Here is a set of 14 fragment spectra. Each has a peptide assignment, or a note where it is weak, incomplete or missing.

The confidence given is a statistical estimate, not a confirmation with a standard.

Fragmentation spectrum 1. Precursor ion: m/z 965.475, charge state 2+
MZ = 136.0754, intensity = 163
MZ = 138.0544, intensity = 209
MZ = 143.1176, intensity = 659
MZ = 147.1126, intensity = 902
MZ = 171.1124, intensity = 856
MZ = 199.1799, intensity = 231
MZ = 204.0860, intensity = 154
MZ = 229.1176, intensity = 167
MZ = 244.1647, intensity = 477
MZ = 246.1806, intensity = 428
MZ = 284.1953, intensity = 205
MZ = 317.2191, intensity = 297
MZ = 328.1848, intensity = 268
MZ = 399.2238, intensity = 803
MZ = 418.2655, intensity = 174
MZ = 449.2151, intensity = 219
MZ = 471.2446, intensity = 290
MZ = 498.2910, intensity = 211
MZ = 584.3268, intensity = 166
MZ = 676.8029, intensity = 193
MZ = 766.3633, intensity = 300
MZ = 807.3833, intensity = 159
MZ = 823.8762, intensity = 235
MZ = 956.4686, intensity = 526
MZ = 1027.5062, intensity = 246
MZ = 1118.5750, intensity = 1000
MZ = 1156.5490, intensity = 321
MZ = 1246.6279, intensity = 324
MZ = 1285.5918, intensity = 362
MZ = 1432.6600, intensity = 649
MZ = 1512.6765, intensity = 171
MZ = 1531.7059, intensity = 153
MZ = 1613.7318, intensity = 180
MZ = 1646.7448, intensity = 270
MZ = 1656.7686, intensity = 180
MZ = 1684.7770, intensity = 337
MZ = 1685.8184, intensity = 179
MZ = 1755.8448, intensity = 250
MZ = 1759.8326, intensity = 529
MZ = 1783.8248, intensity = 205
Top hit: AVLDVFEEGTEASAATAVK with a sodium ion in place of a proton (+21.982 Da); the site is not settled - probable, 90%
Peak identities: 143.1176 (a2) | 147.1126 (y1) | 171.1124 (b2) | 229.1176 (LD internal) | 246.1806 (y2) | 284.1953 (b3) | 317.2191 (y3) | 328.1848 (VLD internal) | 399.2238 (b4) | 418.2655 (y4) | 498.2910 (b5) | 766.3633 (y15++) | 823.8762 (y16++) | 956.4686 (precursor-H2O++) | 1027.5062 (y11) | 1156.5490 (y12) | 1285.5918 (y13) | 1432.6600 (y14) | 1512.6765 (b15) | 1531.7059 (y15) | 1613.7318 (b16) | 1646.7448 (y16) | 1656.7686 (a17) | 1684.7770 (b17) | 1755.8448 (a18) | 1759.8326 (y17) | 1783.8248 (b18)

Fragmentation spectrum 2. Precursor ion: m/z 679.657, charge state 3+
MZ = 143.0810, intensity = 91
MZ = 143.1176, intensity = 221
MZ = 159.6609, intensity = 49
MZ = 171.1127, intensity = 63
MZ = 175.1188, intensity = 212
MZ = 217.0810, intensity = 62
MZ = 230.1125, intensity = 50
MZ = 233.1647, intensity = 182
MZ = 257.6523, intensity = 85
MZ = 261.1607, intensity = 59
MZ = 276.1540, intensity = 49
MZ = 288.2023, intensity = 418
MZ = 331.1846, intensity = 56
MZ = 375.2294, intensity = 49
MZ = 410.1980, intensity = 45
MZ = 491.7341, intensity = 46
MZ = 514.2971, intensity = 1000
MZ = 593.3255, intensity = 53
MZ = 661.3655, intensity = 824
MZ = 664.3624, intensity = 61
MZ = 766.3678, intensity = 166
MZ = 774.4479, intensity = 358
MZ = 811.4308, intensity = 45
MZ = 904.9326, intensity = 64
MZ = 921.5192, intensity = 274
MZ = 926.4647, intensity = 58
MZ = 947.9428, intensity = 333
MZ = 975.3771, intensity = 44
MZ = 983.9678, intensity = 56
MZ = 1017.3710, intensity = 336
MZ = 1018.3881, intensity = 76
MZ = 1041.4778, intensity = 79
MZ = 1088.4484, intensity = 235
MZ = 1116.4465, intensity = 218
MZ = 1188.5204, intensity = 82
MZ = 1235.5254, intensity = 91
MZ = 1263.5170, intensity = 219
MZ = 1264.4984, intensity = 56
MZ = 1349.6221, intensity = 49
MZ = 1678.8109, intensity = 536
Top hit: AASEFESSEGVFLFPELR with a sodium ion in place of a proton (+21.982 Da); the site is not settled - probable, 90%
Peak identities: 143.0810 (b2) | 175.1188 (y1) | 217.0810 (SE internal) | 230.1125 (b3) | 233.1647 (FL-CO internal) | 257.6523 (y4++) | 261.1607 (FL internal) | 288.2023 (y2) | 331.1846 (y5++) | 514.2971 (y4) | 661.3655 (y5) | 766.3678 (y13++) | 774.4479 (y6) | 921.5192 (y7) | 947.9428 (y16++) | 1017.3710 (b10) | 1088.4484 (a11) | 1116.4465 (b11) | 1263.5170 (b12) | 1678.8109 (y14)

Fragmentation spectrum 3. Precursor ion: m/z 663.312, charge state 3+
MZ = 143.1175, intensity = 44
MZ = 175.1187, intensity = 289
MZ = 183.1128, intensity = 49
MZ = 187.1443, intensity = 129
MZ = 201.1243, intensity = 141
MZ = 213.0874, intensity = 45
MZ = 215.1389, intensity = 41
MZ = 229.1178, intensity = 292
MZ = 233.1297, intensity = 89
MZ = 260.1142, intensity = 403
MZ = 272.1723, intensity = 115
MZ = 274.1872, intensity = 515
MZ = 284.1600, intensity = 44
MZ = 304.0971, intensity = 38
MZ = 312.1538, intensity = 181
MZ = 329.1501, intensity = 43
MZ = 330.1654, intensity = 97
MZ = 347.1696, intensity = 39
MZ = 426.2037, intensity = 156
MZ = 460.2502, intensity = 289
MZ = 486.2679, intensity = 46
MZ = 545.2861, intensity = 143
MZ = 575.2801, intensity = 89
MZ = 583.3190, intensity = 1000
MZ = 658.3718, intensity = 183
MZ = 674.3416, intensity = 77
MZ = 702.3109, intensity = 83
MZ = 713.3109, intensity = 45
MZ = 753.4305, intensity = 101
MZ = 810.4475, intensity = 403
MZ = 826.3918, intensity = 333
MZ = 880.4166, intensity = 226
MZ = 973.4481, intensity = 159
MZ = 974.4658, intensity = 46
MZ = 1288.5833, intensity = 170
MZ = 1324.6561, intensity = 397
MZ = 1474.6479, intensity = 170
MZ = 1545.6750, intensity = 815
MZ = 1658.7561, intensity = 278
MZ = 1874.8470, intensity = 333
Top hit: IDTIAADESFTQVDIGDR, carrying a sodium ion in place of a proton (+21.982 Da) at an undetermined site - probable, 90%
Peak identities: 175.1187 (y1) | 187.1443 (TI-CO internal) | 201.1243 (a2) | 215.1389 (TI internal) | 229.1178 (b2) | 312.1538 (b3-H2O) | 330.1654 (b3) | 347.1696 (y3) | 460.2502 (y4) | 575.2801 (y5) | 674.3416 (y6) | 702.3109 (y12++) | 880.4166 (y16++) | 1288.5833 (y11) | 1474.6479 (y13) | 1545.6750 (y14) | 1658.7561 (y15) | 1874.8470 (y17)

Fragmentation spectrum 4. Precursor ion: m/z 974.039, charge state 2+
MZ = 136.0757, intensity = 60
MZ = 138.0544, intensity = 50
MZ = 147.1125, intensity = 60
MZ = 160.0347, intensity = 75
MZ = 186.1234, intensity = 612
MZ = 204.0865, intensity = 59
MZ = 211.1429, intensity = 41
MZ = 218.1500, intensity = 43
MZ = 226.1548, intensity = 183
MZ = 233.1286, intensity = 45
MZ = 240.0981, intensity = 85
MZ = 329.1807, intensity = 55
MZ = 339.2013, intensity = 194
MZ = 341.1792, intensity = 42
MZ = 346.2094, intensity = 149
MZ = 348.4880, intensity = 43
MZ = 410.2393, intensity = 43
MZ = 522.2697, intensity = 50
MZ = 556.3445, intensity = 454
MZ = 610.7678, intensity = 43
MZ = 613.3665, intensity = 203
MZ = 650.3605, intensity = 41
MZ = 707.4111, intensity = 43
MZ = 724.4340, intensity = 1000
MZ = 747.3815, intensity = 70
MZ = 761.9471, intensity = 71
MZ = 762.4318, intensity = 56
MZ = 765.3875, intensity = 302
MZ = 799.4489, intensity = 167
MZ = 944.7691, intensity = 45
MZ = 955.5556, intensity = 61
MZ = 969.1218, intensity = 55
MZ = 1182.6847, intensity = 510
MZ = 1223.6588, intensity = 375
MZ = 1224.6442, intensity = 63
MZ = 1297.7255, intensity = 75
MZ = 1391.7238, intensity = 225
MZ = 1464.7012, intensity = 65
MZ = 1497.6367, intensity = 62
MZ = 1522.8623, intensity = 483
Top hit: AN[-17.0265]AGKPKDPTFIPAPIQAK - likely, 70%
Peak identities: 147.1125 (y1) | 186.1234 (GK internal) | 211.1429 (IP internal) | 218.1500 (y2) | 226.1548 (KP internal) | 240.0981 (b3) | 329.1807 (y3-NH3) | 339.2013 (PIQ internal) | 341.1792 (PKD internal) | 346.2094 (y3) | 410.2393 (APIQ internal) | 522.2697 (b6) | 556.3445 (y5) | 650.3605 (b7) | 707.4111 (y7-NH3) | 724.4340 (y7) | 747.3815 (b8-H2O) | 765.3875 (b8) | 1182.6847 (y11) | 1297.7255 (y12) | 1391.7238 (b14) | 1522.8623 (y14)

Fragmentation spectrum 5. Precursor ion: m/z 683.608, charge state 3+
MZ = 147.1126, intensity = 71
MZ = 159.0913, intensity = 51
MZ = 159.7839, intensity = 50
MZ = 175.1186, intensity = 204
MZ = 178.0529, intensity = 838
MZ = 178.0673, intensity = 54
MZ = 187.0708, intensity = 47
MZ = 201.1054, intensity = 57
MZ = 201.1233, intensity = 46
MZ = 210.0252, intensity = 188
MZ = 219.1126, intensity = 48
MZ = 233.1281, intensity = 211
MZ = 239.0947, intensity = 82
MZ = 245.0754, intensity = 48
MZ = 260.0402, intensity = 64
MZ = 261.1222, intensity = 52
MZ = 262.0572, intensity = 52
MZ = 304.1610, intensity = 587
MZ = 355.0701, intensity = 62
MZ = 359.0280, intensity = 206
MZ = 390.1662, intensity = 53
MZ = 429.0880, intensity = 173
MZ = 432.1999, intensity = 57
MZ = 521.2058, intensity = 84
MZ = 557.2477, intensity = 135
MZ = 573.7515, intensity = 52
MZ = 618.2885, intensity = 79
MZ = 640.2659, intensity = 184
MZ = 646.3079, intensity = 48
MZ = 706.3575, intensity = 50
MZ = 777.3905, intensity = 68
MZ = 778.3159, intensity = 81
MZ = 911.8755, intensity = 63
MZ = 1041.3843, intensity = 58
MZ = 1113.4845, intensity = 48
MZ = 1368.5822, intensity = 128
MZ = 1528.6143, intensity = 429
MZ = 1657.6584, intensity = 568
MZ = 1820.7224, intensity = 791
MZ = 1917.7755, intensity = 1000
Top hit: MPYEC[+57.0215]GPSLDVC[+57.0215]AQDER and a sodium ion in place of a proton (+21.982 Da), position not fixed by the fragments - probable, 90%
Peak identities: 175.1186 (y1) | 201.1054 (a2) | 201.1233 (SL internal) | 233.1281 (PY-CO internal) | 261.1222 (PY internal) | 304.1610 (y2) | 390.1662 (PYE internal) | 521.2058 (b4) | 640.2659 (y5) | 1368.5822 (y12) | 1528.6143 (y13) | 1657.6584 (y14) | 1820.7224 (y15) | 1917.7755 (y16)

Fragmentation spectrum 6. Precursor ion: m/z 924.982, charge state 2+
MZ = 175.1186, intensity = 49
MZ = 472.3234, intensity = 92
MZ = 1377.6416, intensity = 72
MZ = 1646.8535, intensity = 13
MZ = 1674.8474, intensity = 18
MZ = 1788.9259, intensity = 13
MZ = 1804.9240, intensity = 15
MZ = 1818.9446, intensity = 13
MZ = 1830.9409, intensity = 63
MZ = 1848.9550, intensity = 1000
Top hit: GVTSVSQIFHSPDLAIR plus a sodium ion in place of a proton (+21.982 Da), site not determined - possible, 40%
Peak identities: 175.1186 (y1) | 472.3234 (y4) | 1377.6416 (b13) | 1646.8535 (a16) | 1674.8474 (b16) | 1848.9550 (precursor)

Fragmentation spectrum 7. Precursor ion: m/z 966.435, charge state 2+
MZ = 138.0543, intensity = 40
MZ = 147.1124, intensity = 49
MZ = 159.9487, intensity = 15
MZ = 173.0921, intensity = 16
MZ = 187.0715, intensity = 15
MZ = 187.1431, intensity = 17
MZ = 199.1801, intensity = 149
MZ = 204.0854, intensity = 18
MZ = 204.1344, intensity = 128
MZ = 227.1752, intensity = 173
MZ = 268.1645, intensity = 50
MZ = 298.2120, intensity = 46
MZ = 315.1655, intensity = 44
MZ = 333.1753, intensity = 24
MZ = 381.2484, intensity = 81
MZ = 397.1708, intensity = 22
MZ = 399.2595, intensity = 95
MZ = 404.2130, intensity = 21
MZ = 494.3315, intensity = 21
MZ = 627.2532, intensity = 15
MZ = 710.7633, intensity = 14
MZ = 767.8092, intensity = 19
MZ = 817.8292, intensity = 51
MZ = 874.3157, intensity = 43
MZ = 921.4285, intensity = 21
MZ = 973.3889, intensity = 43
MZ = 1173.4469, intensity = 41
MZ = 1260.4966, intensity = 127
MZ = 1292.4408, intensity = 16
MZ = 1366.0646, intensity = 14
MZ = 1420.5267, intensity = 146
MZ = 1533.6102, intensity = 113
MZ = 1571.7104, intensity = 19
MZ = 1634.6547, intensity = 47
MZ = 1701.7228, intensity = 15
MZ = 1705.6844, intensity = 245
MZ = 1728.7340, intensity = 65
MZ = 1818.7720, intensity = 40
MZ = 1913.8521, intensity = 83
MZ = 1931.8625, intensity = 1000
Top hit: unknown

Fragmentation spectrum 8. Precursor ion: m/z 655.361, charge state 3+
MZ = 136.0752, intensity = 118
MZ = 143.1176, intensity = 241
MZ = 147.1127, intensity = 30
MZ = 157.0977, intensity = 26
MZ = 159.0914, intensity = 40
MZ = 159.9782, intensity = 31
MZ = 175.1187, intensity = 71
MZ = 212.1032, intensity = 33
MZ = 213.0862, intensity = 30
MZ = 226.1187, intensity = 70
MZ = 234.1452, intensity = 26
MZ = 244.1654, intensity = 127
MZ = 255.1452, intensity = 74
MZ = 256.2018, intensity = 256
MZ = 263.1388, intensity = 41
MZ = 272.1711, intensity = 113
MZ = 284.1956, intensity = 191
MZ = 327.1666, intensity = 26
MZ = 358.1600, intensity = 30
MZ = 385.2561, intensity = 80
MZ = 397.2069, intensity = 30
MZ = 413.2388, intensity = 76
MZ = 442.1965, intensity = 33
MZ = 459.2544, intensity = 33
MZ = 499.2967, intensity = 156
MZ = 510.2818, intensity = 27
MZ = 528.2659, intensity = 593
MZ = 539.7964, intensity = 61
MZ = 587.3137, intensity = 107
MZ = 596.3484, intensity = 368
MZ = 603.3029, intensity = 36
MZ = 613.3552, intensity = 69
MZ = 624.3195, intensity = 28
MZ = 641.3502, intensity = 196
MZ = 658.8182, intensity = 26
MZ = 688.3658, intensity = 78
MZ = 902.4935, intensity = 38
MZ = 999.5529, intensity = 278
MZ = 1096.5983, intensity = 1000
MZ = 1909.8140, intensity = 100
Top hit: [+57.0215]-LLEDLVQPPTITQQSPK - likely, 75%
Peak identities: 143.1176 (a1) | 147.1127 (y1) | 157.0977 (y3-H2O++) | 226.1187 (QP internal) | 244.1654 (y2) | 256.2018 (a2) | 284.1956 (b2) | 358.1600 (LED internal) | 413.2388 (b3) | 459.2544 (y4) | 528.2659 (b4) | 539.7964 (y10-H2O++) | 587.3137 (y5) | 613.3552 (a5) | 641.3502 (b5) | 688.3658 (y6) | 902.4935 (y8) | 999.5529 (y9) | 1096.5983 (y10)

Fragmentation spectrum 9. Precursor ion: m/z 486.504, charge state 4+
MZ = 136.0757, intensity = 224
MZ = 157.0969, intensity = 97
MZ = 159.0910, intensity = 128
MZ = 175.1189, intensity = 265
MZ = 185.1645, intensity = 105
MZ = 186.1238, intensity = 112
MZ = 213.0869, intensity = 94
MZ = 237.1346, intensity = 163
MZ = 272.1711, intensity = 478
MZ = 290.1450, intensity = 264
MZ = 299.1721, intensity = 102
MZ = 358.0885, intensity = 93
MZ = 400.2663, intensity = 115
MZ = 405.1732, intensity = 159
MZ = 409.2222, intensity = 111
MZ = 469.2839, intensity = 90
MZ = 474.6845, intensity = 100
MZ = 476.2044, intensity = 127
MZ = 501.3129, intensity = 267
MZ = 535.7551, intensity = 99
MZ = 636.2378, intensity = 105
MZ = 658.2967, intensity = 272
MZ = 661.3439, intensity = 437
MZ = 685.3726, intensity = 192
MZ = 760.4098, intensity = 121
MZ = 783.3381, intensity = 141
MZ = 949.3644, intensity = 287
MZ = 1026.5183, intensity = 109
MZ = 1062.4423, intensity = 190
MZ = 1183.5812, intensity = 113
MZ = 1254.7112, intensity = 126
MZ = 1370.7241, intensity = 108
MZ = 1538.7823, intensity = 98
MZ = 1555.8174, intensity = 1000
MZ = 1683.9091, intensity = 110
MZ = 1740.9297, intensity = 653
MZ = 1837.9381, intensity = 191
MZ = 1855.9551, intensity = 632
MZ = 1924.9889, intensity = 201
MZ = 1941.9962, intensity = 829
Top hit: SN[+0.9840]GKWDRPQIVC[+57.0215]TKPR - probable, 95%
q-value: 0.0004 | Order not fixed by the main ion series: R7-Q9
Peak identities: 159.0910 (imm(W)) | 175.1189 (y1) | 186.1238 (GK internal) | 272.1711 (y2) | 400.2663 (y3) | 501.3129 (y4) | 535.7551 (b9++) | 661.3439 (y5) | 685.3726 (y11++) | 760.4098 (y6) | 1183.5812 (b10) | 1254.7112 (y10) | 1538.7823 (y12-NH3) | 1555.8174 (y12) | 1683.9091 (y13) | 1740.9297 (y14) | 1837.9381 (y15-H2O) | 1855.9551 (y15)

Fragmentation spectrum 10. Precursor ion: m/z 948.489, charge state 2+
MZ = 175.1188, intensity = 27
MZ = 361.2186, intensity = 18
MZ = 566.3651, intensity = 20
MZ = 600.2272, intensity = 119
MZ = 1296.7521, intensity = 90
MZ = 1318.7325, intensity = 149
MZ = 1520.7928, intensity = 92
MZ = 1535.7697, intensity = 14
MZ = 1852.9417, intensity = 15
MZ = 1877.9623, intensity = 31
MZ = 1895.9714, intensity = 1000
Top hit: LFDSDPITVTVPVEVSR plus a sodium ion in place of a proton (+21.982 Da), site not determined - possible, 40%
Peak identities: 175.1188 (y1) | 361.2186 (y3) | 600.2272 (b5) | 1296.7521 (y12) | 1520.7928 (y14) | 1535.7697 (b14) | 1895.9714 (precursor)

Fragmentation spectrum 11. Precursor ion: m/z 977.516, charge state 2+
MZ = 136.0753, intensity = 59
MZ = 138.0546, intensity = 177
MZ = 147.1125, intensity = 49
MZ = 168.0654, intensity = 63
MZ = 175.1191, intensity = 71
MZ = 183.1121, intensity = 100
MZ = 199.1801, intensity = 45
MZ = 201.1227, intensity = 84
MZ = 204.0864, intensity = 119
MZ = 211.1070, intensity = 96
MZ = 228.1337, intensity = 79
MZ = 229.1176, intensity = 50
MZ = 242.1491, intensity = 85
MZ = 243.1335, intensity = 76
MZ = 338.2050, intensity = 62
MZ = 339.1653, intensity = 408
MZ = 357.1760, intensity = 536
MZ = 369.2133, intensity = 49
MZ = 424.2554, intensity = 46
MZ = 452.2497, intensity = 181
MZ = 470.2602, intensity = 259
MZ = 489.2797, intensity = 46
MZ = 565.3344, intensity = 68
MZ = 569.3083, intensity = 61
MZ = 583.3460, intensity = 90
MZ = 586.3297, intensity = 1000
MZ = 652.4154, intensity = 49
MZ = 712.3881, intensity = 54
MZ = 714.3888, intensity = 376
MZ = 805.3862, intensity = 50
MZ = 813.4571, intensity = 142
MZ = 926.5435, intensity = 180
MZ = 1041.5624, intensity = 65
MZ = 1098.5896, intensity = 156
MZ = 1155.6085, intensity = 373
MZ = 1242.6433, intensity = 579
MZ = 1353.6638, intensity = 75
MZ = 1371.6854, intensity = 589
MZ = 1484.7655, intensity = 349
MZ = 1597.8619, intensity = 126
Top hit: LQ[+0.9840]QVELVRTTPMSHWK - unlikely, 30%; else LQQ[+0.9840]VLEVRTTPMSHWK - unlikely, 15%; else LQQ[+0.9840]VELVRTTPMSHWK - unlikely, 5%
Peak identities, taking the likeliest candidate: 147.1125 (y1) | 243.1335 (b2) | 357.1760 (Q[+0.9840]QV internal) | 452.2497 (b4-H2O) | 470.2602 (b4) | 712.3881 (b6) | 1242.6433 (y10) | 1484.7655 (b13)

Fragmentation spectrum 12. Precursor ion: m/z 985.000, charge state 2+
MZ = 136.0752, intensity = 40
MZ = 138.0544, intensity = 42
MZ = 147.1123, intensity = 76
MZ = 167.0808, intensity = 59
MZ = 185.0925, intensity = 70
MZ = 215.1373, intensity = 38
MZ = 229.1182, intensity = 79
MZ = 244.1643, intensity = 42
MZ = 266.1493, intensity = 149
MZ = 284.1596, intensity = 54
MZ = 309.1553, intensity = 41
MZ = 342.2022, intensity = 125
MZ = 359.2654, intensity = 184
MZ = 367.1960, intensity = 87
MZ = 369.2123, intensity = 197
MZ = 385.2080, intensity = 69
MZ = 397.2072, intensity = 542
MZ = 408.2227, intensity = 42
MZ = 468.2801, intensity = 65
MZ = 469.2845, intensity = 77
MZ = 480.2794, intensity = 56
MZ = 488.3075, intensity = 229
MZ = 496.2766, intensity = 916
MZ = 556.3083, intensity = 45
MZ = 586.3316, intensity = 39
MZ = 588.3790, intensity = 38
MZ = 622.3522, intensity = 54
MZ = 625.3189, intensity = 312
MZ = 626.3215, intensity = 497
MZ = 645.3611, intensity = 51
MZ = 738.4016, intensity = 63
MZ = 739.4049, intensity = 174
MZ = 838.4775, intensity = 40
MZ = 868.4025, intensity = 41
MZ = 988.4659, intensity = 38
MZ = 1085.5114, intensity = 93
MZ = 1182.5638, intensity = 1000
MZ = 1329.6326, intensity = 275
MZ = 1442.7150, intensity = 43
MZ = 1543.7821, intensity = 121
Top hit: AAPSVTLFPPSSEELQAN[-17.0265]K - unlikely, 20%; else AAPSVTLFPPSSEELQ[-17.0265]ANK - unlikely, 15%
Peak identities, taking the likeliest candidate: 147.1123 (y1) | 266.1493 (PSV-H2O internal) | 284.1596 (PSV internal) | 309.1553 (b4-H2O) | 385.2080 (PSVT internal) | 408.2227 (b5-H2O) | 556.3083 (y5) | 622.3522 (b7-H2O) | 645.3611 (PSVTLF internal) | 988.4659 (y9) | 1085.5114 (y10) | 1182.5638 (y11) | 1329.6326 (y12) | 1442.7150 (y13)

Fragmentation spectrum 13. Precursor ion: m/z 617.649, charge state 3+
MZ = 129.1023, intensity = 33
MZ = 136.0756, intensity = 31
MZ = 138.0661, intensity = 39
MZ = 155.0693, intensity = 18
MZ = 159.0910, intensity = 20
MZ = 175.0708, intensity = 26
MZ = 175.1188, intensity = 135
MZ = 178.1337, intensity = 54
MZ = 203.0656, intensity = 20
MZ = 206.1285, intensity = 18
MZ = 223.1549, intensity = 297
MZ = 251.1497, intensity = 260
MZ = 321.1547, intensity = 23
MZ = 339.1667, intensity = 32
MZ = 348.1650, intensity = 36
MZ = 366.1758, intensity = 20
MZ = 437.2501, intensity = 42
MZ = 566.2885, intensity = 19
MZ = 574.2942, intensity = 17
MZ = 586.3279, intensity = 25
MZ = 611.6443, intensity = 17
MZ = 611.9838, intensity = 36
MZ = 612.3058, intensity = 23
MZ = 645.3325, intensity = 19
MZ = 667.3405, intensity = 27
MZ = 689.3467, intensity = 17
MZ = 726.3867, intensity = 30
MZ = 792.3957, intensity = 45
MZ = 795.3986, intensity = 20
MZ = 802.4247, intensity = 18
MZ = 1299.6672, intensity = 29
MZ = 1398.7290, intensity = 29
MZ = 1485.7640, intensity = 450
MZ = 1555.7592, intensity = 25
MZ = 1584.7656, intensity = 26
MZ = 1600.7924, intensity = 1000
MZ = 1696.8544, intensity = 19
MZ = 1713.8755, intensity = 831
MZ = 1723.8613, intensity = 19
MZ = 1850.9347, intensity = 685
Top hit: none found

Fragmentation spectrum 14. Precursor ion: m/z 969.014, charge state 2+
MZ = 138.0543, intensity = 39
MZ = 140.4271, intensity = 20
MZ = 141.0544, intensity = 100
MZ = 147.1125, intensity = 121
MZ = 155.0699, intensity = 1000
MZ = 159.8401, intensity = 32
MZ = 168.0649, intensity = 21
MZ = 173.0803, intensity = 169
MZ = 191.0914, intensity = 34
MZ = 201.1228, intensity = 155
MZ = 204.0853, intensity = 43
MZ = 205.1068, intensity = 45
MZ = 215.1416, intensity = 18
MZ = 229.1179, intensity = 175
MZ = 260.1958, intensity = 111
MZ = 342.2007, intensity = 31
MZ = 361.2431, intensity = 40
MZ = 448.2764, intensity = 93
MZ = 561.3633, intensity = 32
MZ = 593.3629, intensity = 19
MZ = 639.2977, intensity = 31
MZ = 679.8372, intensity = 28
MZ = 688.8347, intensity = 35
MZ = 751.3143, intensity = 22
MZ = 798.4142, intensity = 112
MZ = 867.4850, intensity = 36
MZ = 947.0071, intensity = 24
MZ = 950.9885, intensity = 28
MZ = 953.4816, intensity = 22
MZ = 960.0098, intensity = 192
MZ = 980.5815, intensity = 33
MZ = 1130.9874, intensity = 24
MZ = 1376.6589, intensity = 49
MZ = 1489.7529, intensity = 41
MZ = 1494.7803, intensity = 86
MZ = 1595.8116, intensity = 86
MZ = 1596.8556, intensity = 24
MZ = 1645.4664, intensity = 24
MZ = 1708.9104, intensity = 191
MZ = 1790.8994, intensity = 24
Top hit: EVLTGNDEVIGQVLSTLK plus a sodium ion in place of a proton (+21.982 Da), site not determined - probable, 90%
Peak identities: 147.1125 (y1) | 201.1228 (a2) | 229.1179 (b2) | 260.1958 (y2) | 342.2007 (b3) | 361.2431 (y3) | 448.2764 (y4) | 561.3633 (y5) | 751.3143 (b7) | 798.4142 (y15++) | 960.0098 (precursor-H2O++) | 1376.6589 (b13) | 1489.7529 (b14) | 1494.7803 (y14) | 1595.8116 (y15) | 1708.9104 (y16) | 1790.8994 (b17)

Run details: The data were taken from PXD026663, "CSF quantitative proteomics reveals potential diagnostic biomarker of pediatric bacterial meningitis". Sample: Homo sapiens. Cleaved with trypsin. The mass spectrometer was Q Exactive. Multiply charged fragments may be listed at their singly charged m/z, since the data were charge-deconvoluted.